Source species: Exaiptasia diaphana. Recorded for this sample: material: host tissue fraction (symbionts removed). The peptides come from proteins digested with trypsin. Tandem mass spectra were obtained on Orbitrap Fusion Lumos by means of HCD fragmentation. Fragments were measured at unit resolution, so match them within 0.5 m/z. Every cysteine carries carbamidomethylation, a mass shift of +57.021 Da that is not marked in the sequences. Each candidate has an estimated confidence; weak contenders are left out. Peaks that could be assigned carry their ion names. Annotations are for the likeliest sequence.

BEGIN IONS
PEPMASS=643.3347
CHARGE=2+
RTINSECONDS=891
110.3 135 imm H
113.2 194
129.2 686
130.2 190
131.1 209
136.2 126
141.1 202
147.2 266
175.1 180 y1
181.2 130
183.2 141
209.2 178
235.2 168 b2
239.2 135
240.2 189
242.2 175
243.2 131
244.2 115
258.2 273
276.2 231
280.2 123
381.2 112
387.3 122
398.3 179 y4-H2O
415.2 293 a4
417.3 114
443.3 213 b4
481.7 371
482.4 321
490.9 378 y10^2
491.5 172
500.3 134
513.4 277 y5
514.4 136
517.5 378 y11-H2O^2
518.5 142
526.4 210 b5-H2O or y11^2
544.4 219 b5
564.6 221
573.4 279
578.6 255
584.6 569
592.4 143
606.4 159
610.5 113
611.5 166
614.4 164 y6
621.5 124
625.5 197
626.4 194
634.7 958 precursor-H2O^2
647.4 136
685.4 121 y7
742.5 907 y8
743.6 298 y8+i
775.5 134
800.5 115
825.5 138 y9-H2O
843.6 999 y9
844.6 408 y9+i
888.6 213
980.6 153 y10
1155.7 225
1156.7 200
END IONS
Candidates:
1) YAAHTGATPIAGR - secure
Molecular formula: C56H88N18O17 | Calculated mass: 1284.6575 Da | Error: -2.0 ppm | Backbone bonds with an ion: 8 of 12 | Source protein: Small ribosomal subunit protein uS2 (A0A913XE13) | Location: 90-102 | Organism: Exaiptasia diaphana | Observed mass: 1284.655 Da | Residues the ladder does not order: Y1-A2, P9-G12